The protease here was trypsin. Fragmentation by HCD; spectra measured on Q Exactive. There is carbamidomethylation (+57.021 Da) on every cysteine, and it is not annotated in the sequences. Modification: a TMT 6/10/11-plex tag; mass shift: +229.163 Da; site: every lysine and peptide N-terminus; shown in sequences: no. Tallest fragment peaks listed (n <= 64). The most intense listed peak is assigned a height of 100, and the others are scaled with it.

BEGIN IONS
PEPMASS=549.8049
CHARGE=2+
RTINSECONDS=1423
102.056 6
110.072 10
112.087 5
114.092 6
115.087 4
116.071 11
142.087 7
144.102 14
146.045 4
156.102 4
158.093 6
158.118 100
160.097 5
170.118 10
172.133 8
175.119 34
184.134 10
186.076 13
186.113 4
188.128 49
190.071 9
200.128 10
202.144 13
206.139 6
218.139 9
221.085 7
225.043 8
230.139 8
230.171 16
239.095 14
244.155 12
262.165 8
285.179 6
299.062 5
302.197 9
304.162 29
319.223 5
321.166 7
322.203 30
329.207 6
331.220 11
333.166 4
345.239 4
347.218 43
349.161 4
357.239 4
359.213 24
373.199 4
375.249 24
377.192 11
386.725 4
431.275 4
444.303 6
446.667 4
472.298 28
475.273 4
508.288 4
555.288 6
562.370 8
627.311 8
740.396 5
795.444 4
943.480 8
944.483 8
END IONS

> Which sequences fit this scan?
#1 ELPPEER - fairly confident

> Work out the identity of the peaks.
y1+ = 175.119, y2+ = 304.162, b2+ = 472.298, b1+ = 359.213, tag ion = 230.171, a1+ = 331.220, y5+ = 627.311, a2+ = 444.303, immonium E = 102.056, y1-NH3+ = 158.093, immonium R-NH3 = 112.087, y6+ = 740.396, b5+ = 795.444

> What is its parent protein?
Dystrophin (Dmd, P11531), residues 2883 to 2889.